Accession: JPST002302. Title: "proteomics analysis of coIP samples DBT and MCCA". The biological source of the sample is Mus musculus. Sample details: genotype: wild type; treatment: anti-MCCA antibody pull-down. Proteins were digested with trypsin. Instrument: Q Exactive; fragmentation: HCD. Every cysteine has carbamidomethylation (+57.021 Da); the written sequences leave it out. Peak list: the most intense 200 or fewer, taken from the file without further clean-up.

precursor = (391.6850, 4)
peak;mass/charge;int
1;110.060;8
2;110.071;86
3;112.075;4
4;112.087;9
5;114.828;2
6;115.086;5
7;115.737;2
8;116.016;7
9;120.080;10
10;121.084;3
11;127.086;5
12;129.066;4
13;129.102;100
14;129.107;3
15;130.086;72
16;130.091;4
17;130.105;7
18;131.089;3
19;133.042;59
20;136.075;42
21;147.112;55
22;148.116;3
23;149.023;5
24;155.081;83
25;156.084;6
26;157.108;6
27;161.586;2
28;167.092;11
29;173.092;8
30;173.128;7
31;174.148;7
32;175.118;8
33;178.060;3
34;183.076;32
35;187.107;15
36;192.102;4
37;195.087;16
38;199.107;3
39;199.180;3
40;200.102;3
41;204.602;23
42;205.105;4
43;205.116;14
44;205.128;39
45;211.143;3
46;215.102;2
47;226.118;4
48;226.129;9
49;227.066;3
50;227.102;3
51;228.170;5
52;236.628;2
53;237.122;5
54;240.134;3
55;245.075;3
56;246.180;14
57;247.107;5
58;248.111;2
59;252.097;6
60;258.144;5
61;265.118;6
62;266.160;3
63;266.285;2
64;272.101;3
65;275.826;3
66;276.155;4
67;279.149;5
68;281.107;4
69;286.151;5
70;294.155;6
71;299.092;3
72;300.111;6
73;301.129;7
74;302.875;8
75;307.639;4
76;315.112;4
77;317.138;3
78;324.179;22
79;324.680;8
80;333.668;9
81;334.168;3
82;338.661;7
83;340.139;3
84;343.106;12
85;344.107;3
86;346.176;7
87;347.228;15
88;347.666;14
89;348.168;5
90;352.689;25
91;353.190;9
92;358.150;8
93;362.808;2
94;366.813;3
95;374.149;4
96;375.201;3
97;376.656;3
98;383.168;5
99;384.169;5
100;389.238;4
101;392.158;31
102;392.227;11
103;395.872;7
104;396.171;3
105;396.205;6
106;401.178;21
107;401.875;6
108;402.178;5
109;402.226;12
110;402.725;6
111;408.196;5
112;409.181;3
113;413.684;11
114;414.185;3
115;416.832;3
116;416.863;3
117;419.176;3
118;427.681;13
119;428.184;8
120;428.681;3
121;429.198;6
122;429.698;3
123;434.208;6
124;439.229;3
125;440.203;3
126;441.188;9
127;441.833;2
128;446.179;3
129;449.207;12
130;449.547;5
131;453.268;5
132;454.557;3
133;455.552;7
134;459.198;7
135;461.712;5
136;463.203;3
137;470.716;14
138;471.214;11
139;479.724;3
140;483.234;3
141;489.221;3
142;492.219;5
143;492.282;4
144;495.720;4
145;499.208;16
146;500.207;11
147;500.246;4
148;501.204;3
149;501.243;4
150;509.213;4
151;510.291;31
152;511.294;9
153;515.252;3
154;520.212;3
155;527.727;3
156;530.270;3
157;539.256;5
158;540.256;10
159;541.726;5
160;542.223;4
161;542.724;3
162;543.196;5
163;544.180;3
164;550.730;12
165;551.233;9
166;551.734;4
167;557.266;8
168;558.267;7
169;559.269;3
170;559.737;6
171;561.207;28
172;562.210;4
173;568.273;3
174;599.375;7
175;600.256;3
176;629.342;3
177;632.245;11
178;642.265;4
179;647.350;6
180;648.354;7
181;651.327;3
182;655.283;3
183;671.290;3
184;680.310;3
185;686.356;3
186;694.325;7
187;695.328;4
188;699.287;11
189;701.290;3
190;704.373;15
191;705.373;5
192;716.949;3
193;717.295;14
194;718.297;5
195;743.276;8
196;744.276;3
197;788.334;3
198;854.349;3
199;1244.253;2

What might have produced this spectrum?
EACREDVGHYTVK, probability 0.99

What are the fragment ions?
- imm H, 110.071
- imm R-17, 112.087
- y1-18, 129.102
- y1-17, 130.086
- y1-17 isotope, 131.089
- imm C(cam), 133.042
- imm Y, 136.075
- y1, 147.112
- y1 isotope, 148.116
- a2, 173.092
- b2-18, 183.076
- y2-18, 228.170
- y2, 246.180
- VGH internal, 294.155
- y5^2, 324.179
- y5^2 isotope, 324.680
- b3-18, 343.106
- b3-18 isotope, 344.107
- y3, 347.228
- y6^2, 352.689
- y6^2 isotope, 353.190
- GHY internal, 358.150
- RED-18 internal, 383.168
- HYT-18 internal, 384.169
- RED internal, 401.178
- y10^3, 401.875
- HYT internal, 402.178
- y7^2, 402.226
- y7^2 isotope, 402.725
- DVGH internal, 409.181
- CRE internal, 446.179
- GHYT internal, 459.198
- y4-18, 492.282
- b4-18, 499.208
- b4-18 isotope, 500.207
- REDV internal, 500.246
- HYTV internal, 501.243
- y4, 510.291
- y4 isotope, 511.294
- y9-18^2, 515.252
- b9^2, 527.727
- CRED internal, 561.207
- CRED internal isotope, 562.210
- y5-18, 629.342
- y5, 647.350
- y6-18, 686.356
- y6, 704.373
- y6 isotope, 705.373
- b6-18, 743.276
- b6-18 isotope, 744.276

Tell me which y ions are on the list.
y1, y2, y3, y4, y5, y6, y7 and y10.